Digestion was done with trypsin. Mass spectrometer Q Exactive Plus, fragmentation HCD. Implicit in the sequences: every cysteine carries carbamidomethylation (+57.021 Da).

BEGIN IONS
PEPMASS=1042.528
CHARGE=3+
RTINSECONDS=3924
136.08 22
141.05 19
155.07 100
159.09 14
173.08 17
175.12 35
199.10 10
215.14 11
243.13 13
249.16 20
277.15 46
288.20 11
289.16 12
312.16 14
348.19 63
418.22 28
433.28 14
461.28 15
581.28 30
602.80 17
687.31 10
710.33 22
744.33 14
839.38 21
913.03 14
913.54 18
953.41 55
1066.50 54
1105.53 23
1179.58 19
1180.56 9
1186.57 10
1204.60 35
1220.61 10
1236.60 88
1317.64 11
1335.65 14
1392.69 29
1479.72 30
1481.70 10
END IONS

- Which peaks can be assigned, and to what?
  175.12: y1+
418.22: y3+
581.28: y4+
710.33: y5+
839.38: y6+
953.41: y7+
1066.50: y8+
1179.58: y9+
1236.60: y10+
1392.69: y12+
1479.72: y13+
277.15: b2+
348.19: b3+
461.28: b4+
1105.53: b11+
1204.60: b12+
249.16: a2+
433.28: a4+
215.14: internal IE-CO
243.13: internal IE
136.08: imm Y
159.09: imm W

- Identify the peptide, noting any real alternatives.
  YLAIGPGDFGNVIESLSGVGLLNEEYGWR, 99%

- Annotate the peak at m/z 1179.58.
  At m/z 1179.58: y9+, corresponding to the last 9 residues (LLNEEYGWR), charge 1+.

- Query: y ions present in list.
  y1, y3, y4, y5, y6, y7, y8, y9, y10, y12 and y13.

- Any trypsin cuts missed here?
  Count: 0.

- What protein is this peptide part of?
  Glucose-6-phosphate 1-dehydrogenase (zwf, A0A291INH4, Methylomonas koyamae), residues 115 to 143.